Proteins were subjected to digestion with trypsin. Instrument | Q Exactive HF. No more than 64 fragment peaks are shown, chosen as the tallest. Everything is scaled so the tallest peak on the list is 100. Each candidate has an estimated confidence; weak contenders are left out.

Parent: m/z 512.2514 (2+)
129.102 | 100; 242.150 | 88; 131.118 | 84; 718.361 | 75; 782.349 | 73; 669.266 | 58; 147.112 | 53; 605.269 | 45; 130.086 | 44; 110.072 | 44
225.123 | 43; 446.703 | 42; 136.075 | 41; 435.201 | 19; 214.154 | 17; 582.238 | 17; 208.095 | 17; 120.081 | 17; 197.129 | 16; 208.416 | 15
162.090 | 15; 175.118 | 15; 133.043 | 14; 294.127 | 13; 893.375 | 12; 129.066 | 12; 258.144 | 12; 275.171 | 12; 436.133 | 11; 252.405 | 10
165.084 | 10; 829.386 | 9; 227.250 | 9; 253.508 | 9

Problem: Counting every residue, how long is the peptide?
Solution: Residues: 8.

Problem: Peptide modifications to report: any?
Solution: Yes, report oxidation on M5 and carbamidomethylation on C6.

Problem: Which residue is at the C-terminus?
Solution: Lysine, written K.

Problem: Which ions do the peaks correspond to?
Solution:
147.112,y1+
275.171,y2+
435.201,y3+
582.238,y4+
669.266,y5+
782.349,y6+
242.150,b2+
129.102,y1-H2O+
130.086,y1-NH3+
258.144,y2-NH3+
605.269,y5-CH4SO+
893.375,y7-NH3+
446.703,y7-H2O++
225.123,b2-NH3+
214.154,a2+
436.133,internal M[Oxidation]C[Carbamidomethyl]Q
133.043,immonium C(cam)

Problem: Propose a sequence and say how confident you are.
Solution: LQISM[Oxidation]C[Carbamidomethyl]QK
ID confidence: firm, 99%

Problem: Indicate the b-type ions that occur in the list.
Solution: b2.